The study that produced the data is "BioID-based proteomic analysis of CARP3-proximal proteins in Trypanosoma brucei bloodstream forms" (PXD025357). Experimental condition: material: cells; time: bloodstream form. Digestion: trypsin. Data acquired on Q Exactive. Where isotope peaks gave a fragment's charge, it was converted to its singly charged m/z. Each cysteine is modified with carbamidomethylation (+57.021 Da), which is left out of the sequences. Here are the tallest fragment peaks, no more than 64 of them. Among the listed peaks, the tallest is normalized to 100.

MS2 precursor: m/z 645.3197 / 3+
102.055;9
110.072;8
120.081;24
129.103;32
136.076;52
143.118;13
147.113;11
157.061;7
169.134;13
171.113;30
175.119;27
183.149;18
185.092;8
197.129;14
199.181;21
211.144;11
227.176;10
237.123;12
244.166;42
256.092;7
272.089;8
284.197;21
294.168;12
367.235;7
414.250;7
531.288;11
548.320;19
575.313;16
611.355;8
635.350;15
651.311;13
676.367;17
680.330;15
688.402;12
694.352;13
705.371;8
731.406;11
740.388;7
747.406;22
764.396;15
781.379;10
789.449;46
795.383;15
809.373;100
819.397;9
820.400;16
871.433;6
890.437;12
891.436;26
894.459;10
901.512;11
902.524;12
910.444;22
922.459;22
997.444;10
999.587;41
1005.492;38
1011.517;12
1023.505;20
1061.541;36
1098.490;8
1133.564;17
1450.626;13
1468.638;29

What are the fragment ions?
102.055  E immonium
136.076  Y immonium
143.118  a2+
171.113  b2+
175.119  y1+
367.235  b4+
531.288  y4-NH3+
548.320  y4+
635.350  y5+
795.383  y6+
997.444  y8+
1098.490  y9+
1450.626  y13-H2O+
1468.638  y13+

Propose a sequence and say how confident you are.
VAVPVPGSETSDCSPIYR
Conf.: fairly confident, 90%